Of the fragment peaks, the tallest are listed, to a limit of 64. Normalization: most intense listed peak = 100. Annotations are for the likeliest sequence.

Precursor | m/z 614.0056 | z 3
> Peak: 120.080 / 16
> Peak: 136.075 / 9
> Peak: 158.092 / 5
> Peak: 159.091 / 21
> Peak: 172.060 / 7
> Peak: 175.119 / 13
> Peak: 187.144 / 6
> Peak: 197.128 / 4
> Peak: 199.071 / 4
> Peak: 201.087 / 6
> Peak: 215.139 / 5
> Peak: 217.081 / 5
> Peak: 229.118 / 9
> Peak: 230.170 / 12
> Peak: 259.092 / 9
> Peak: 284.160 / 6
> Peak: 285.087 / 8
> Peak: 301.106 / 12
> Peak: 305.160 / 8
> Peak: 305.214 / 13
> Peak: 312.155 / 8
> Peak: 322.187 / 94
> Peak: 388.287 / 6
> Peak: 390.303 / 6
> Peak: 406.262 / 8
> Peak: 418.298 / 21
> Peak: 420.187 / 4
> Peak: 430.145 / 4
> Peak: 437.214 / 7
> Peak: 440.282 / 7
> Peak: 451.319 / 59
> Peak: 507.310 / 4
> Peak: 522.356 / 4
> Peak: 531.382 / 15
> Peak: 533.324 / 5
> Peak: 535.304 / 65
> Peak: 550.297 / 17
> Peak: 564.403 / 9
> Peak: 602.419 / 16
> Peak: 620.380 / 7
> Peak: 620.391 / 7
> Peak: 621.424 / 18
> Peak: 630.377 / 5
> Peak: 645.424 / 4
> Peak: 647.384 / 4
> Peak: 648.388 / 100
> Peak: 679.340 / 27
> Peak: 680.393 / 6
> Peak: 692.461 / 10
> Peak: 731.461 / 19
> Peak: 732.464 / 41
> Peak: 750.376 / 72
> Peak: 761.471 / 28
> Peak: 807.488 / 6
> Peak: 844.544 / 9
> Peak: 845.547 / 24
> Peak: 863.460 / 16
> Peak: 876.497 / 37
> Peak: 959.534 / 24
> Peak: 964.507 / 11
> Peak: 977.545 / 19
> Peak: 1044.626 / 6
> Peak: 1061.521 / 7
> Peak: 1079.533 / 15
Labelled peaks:
- y1, 175.119
- y2, 322.187
- y3, 437.214
- y4, 550.297
- y5, 679.340
- y6, 750.376
- y7, 863.460
- y8, 964.507
- y9, 1079.533
- b1, 406.262
- b2, 535.304
- b3, 648.388
- b4, 761.471
- b5, 876.497
- b6, 977.545
- y1-NH3, 158.092
- y2-NH3, 305.160
- y3-NH3, 420.187
- y9-H2O, 1061.521
- b3-H2O, 630.377
- b6-H2O, 959.534
- a2, 507.310
- a3, 620.391
- internal-TL-CO, 187.144
- internal-TL-H2O, 197.128
- internal-DT-H2O, 199.071
- internal-AE, 201.087
- internal-TL, 215.139
- internal-DT, 217.081
- internal-LD, 229.118
- imm. F, 120.080
- tag ion, 305.214
First choice: (+304.21)-TELLDTLAEIDFR
ID confidence: 0.99
Elemental formula: C76[13C]7H135N17[15N]2O27
Monoisotopic mass: 1838.9950 Da
Mass error: -0.0 ppm
Share of listed intensity explained: 62%
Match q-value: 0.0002
Protein: Huntingtin (Htt, P42859)
Position in protein: 846-858
Species: Mus musculus

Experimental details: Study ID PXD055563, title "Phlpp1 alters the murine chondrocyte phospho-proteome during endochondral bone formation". Origin (species): Mus musculus. Sample details: material: chondrocytes; extract: total protein (unenriched); fraction: 03. Proteolytic enzyme: trypsin. The peptides were measured on Orbitrap Fusion Lumos.